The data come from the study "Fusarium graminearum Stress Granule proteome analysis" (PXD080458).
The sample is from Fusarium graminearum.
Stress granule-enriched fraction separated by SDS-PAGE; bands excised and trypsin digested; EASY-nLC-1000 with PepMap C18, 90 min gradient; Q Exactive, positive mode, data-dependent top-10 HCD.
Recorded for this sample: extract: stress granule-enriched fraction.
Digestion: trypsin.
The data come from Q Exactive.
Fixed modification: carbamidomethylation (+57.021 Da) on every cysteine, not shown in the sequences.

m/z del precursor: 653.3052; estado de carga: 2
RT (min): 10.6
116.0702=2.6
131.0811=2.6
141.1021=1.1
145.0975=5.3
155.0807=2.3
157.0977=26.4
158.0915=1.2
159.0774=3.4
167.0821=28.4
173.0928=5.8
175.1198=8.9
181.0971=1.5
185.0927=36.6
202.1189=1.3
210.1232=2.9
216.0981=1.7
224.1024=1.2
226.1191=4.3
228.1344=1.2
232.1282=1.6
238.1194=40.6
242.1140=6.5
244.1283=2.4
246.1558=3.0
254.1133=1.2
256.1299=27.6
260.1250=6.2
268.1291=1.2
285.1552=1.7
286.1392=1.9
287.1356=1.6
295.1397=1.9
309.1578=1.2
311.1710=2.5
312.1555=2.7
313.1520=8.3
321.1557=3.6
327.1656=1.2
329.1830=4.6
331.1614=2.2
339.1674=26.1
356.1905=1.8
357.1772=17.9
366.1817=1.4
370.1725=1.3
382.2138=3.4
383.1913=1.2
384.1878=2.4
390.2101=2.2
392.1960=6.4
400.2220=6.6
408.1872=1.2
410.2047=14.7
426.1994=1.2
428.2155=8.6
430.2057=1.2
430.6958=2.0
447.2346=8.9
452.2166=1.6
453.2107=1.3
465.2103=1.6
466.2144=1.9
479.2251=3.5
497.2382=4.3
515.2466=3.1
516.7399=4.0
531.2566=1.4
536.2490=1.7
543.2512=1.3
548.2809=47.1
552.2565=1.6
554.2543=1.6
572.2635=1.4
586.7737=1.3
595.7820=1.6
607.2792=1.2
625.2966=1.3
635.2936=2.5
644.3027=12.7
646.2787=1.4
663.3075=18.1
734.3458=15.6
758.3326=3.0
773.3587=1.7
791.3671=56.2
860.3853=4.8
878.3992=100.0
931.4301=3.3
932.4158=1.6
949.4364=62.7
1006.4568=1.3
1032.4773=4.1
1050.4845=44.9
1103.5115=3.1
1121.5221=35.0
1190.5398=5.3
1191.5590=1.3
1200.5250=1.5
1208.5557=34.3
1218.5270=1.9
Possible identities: {"PSATASGADTGGSAR": "99%"}
Chemical formula: C50H84N18O23 | Calculated monoisotopic mass: 1304.5957 Da | Mass error: +0.1 ppm | Bonds covered: 13 of 14 | Source protein: J domain-containing protein (FUG_LOCUS55185, A0A2H3G7M6) | Protein's organism: Gibberella zeae | Residues whose order the peaks leave open: G12-S13
Explained peaks:
| m/z | ion |
|---|---|
| 131.0811 | internal SA-CO |
| 145.0975 | internal AT-CO |
| 155.0807 | internal AT-H2O |
| 157.0977 | a2 |
| 158.0915 | y1-NH3 |
| 159.0774 | internal SA |
| 167.0821 | b2-H2O |
| 173.0928 | internal AT |
| 175.1198 | y1 |
| 185.0927 | b2 |
| 216.0981 | internal ASG |
| 226.1191 | internal ATA-H2O |
| 228.1344 | a3 |
| 238.1194 | b3-H2O |
| 242.1140 | internal SAT-H2O |
| 244.1283 | internal ATA |
| 246.1558 | y2 |
| 256.1299 | b3 |
| 260.1250 | internal SAT |
| 287.1356 | internal ASGA |
| 329.1830 | a4 |
| 331.1614 | internal SATA |
| 339.1674 | b4-H2O |
| 357.1772 | b4 |
| 390.2101 | y4 |
| 400.2220 | a5 |
| 410.2047 | b5-H2O |
| 428.2155 | b5 |
| 430.2057 | y5-NH3 |
| 430.6958 | y10-H2O^2 |
| 447.2346 | y5 |
| 466.2144 | y11-H2O^2 |
| 497.2382 | b6-H2O |
| 515.2466 | b6 |
| 516.7399 | y12-H2O^2 |
| 531.2566 | y6-NH3 |
| 548.2809 | y6 |
| 552.2565 | y13-H2O^2 |
| 554.2543 | b7-H2O |
| 572.2635 | b7 |
| 625.2966 | b8-H2O |
| 644.3027 | precursor-H2O^2 |
| 646.2787 | y7-NH3 |
| 663.3075 | y7 |
| 734.3458 | y8 |
| 758.3326 | b9 |
| 773.3587 | y9-H2O |
| 791.3671 | y9 |
| 860.3853 | y10-H2O |
| 878.3992 | y10 |
| 931.4301 | y11-H2O |
| 932.4158 | y11-NH3 |
| 949.4364 | y11 |
| 1032.4773 | y12-H2O |
| 1050.4845 | y12 |
| 1103.5115 | y13-H2O |
| 1121.5221 | y13 |
| 1190.5398 | y14-H2O |
| 1208.5557 | y14 |